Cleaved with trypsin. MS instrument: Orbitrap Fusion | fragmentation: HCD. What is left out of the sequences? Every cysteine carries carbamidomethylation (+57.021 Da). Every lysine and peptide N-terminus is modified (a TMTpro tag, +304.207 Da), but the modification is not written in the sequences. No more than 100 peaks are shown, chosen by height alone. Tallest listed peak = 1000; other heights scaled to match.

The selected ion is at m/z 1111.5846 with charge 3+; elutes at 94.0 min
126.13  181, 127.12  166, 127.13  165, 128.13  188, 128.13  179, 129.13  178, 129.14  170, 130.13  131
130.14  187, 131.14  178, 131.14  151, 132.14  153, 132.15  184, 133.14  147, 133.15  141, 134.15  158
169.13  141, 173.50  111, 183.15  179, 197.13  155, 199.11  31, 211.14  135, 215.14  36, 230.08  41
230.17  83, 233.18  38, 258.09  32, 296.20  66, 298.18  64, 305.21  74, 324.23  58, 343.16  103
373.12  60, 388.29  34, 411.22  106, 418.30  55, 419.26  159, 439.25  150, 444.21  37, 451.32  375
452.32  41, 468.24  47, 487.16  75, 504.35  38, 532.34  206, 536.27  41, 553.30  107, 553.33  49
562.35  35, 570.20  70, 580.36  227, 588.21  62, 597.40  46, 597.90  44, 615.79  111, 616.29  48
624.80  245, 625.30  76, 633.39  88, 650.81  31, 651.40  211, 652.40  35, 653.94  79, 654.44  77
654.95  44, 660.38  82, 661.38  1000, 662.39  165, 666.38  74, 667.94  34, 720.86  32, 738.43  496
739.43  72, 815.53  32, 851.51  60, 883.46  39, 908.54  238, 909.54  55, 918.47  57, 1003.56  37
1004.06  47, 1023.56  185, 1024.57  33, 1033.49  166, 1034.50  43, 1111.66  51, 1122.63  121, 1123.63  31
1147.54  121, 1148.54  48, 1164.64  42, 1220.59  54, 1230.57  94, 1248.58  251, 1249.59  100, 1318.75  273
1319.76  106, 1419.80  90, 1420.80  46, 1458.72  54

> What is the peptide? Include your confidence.
* NLEPCDNTPIIDNITPVVDGISAEK: 0.99

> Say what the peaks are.
126.13 → reporter
127.12 → reporter
127.13 → reporter
128.13 → reporter
128.13 → reporter
129.13 → reporter
129.14 → reporter
130.13 → reporter
130.14 → reporter
131.14 → reporter
131.14 → reporter
132.14 → reporter
132.15 → reporter
133.14 → reporter
133.15 → reporter
134.15 → reporter
169.13 → internal PV-CO
183.15 → internal PI-CO
197.13 → internal PV
199.11 → internal TP
211.14 → internal PI
215.14 → internal IT
230.08 → internal DN
258.09 → internal PC
296.20 → internal PVV
298.18 → internal TPV
305.21 → cleaved tag
324.23 → internal PII
343.16 → internal IDN
373.12 → internal PCD
411.22 → internal PVVD
419.26 → b1
439.25 → internal PIID
444.21 → internal DNIT
451.32 → y1
452.32 → y1 13C
468.24 → internal PVVDG
487.16 → internal PCDN
504.35 → a2
532.34 → b2
553.30 → internal PIIDN
562.35 → y2-H2O
580.36 → y2
588.21 → internal PCDNT
633.39 → a3
651.40 → y3
652.40 → y3 13C
661.38 → b3
662.39 → b3 13C
666.38 → internal PIIDNI
738.43 → y4
739.43 → y4 13C
851.51 → y5
908.54 → y6
909.54 → y6 13C
918.47 → b5
1023.56 → y7
1024.57 → y7 13C
1033.49 → b6
1034.50 → b6 13C
1122.63 → y8
1123.63 → y8 13C
1147.54 → b7
1148.54 → b7 13C
1220.59 → a8
1230.57 → b8-H2O
1248.58 → b8
1249.59 → b8 13C
1318.75 → y10
1319.76 → y10 13C
1419.80 → y11
1420.80 → y11 13C
1458.72 → b10

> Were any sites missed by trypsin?
No missed cleavages.

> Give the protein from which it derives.
Kinesin heavy chain isoform 5C (Kif5c, P56536), residues 389 to 413.

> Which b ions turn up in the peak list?
b1, b2, b3, b5, b6, b7, b8 and b10.